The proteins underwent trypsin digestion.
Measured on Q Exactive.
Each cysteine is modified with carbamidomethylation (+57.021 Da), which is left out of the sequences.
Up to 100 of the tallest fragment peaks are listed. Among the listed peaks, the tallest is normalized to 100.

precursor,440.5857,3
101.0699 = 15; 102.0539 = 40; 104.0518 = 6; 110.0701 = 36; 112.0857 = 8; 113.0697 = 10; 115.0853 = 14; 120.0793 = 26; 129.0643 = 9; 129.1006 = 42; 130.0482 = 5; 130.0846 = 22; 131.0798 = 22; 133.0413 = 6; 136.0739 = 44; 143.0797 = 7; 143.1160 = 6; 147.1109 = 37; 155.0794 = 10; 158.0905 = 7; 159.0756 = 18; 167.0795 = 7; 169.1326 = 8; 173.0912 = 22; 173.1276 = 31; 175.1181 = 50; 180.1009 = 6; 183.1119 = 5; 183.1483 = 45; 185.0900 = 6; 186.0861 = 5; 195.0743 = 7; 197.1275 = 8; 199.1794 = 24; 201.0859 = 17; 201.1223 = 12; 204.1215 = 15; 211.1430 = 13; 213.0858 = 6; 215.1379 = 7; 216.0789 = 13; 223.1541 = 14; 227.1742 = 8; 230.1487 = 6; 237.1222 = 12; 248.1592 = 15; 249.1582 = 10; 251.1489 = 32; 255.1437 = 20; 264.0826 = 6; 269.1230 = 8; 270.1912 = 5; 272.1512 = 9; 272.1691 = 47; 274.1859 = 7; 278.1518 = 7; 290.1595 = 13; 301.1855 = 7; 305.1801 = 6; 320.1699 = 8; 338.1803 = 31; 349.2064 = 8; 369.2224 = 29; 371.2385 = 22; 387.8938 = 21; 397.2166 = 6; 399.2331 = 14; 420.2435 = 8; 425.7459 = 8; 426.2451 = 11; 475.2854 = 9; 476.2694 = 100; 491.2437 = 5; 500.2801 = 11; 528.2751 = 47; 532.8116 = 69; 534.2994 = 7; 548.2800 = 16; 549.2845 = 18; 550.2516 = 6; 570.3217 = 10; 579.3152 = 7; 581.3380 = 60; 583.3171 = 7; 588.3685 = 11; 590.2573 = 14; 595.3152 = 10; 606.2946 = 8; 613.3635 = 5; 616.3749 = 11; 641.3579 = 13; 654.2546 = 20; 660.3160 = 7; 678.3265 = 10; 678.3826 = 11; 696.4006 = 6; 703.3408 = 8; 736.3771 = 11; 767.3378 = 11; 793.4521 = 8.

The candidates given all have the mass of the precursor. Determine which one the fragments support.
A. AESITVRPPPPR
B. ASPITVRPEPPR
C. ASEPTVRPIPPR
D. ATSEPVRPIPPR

Option B. The b and y ion matches total 5 for A, 8 for B, 6 for C and 5 for D.

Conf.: firm, 99%
Interpreted peaks: 175.1181 [y1+], 272.1691 [y2+], 369.2224 [y3+], 595.3152 [y5+], 425.7459 [y7++], 532.8116 [y9++], 581.3380 [y10++], 387.8938 [y10+++], 159.0756 [b2+], 158.0905 [y1-NH3+], 255.1437 [y2-NH3+], 131.0798 [a2+], 102.0539 [immonium E], 112.0857 [immonium R-NH3]